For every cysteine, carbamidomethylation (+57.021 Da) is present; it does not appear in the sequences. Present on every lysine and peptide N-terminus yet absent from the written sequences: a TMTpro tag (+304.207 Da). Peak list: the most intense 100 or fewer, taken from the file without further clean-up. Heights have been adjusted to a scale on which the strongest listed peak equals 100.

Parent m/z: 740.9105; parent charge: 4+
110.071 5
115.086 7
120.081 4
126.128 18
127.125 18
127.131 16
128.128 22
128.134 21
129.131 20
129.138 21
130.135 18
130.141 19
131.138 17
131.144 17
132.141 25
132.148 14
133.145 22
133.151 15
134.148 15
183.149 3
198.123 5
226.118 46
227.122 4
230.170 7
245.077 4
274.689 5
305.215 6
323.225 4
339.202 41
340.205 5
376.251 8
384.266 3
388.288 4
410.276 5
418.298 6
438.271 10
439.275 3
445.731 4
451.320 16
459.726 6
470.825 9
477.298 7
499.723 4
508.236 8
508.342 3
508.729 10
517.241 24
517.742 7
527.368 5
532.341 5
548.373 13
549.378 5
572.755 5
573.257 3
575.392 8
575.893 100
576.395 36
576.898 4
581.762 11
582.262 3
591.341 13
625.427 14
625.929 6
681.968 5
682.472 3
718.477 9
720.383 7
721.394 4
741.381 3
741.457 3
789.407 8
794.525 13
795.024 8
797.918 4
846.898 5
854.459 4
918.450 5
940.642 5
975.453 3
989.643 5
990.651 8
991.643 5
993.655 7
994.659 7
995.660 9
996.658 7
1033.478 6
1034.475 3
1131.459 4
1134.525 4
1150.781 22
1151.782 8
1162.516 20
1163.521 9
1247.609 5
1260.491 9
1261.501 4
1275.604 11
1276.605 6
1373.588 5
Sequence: ATNES(+79.97)EDEIPQLVPIGKK
Estimated confidence: 99%
Molecular formula: C109[13C]21H218N25[15N]6O43P
Calculated monoisotopic mass: 2959.6089 Da
Precursor error: +1.3 ppm
Intensity explained: 75%
Backbone bonds with an ion: 13 of 17
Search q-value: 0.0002
From protein: Ribosomal L1 domain-containing protein 1 (RSL1D1, O76021)
Location: 357-374
Species: Homo sapiens
Order not shown by the fragments: S5-D7, P10-Q11, G16-K17
Fragment assignments: y5++ = 575.893, internal-PQ = 226.118, internal-IPQ = 339.202, y5++ M+1 = 576.395, reporter = 132.141, y5 = 1150.781, reporter = 128.128, reporter = 133.145, reporter = 128.134, reporter = 129.138, reporter = 129.131, b8-H3PO4 = 1162.516, reporter = 130.141, reporter = 130.135, reporter = 126.128, reporter = 127.125, reporter = 131.144, reporter = 131.138, y1 = 451.320, reporter = 127.131, reporter = 134.148, reporter = 133.151, y6++ = 625.427, reporter = 132.148, y9++ = 794.525, b3 = 591.341, b9-H3PO4 = 1275.604, internal-PQLV = 438.271, b8 = 1260.491, y3++ = 470.825, b8-H3PO4 M+1 = 1163.521, b1 = 376.251, y9++ M+1 = 795.024, b5-H3PO4 = 789.407, y5 M+1 = 1151.782, b4 = 720.383, b2 = 477.298, y6++ M+1 = 625.929, b7-H3PO4 = 1033.478, cleaved tag = 305.215, b9-H3PO4 M+1 = 1276.605, internal-IPQ M+1 = 340.205, b6-H3PO4 = 918.450, b9 = 1373.588, y7++ = 681.968, y4++ = 527.368, y3 = 940.642, internal-PQ-CO = 198.123, internal-ED = 245.077, y5++ M+2 = 576.898, b7 = 1131.459, internal-PQ M+1 = 227.122, b8 M+1 = 1261.501, y7++ M+1 = 682.472, y5+++ = 384.266, b7-H3PO4 M+1 = 1034.475, internal-PQLV M+1 = 439.275

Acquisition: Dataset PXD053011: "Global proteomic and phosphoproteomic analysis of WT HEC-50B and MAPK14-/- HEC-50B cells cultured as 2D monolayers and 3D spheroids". The sample material stems from Homo sapiens. CSK lysis, reduction/alkylation, LysC/trypsin digestion, TMTpro 16plex labelling, pooling, high pH reversed-phase fractionation, Fe-NTA phosphopeptide enrichment; nanoLC on Aurora C18, 100 min gradient, Orbitrap Exploris 480 turboTMTpro, HCD. Recorded for this sample: strain: HEC-50B; material: cells; time: 12 days culture; extract: phosphopeptides (Fe-NTA enrichment); mixed conditions: wild type and MAPK14 knockout, 2D monolayer and 3D spheroid; fraction: 4. Proteolysis was carried out with trypsin. Precursors were fragmented using HCD; instrument: Orbitrap Exploris 480.